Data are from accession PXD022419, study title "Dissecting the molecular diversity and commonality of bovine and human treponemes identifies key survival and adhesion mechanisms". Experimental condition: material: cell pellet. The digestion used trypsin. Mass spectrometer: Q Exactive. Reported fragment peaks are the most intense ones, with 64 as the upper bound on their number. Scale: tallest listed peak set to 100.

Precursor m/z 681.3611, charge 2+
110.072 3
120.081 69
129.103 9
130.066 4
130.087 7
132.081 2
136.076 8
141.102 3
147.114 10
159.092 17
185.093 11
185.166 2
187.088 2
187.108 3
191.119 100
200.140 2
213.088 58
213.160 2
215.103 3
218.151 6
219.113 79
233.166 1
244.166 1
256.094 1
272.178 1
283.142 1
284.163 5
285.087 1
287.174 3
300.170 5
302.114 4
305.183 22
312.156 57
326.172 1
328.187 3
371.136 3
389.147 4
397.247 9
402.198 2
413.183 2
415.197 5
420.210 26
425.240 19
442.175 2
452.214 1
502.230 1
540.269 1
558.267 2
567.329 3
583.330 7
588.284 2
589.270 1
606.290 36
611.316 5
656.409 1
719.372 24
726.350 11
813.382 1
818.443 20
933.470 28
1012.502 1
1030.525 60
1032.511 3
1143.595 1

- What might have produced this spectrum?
  AFIPDVLWDSAK
How sure: 99%
Could also be: none close

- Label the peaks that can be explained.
  imm. F = 120.081, y1-H2O = 129.103, y1-NH3 = 130.087, y1 = 147.114, imm. W = 159.092, int. PD-CO = 185.093, int. VL-CO = 185.166, int. DV-CO = 187.108, a2 = 191.119, y2-H2O = 200.140, int. PD = 213.088, int. VL = 213.160, int. DV = 215.103, y2 = 218.151, b2 = 219.113, int. LW-CO = 272.178, y3-H2O = 287.174, int. LW = 300.170, int. WD = 302.114, y3 = 305.183, int. PDV = 312.156, int. IPD = 326.172, int. DVL = 328.187, int. WDS-H2O = 371.136, int. WDS = 389.147, y4-H2O = 402.198, int. LWD = 415.197, y4 = 420.210, int. IPDV = 425.240, int. LWDS = 502.230, y5-H2O = 588.284, y5 = 606.290, y6 = 719.372, int. PDVLWD = 726.350, y7 = 818.443, y8 = 933.470, y9 = 1030.525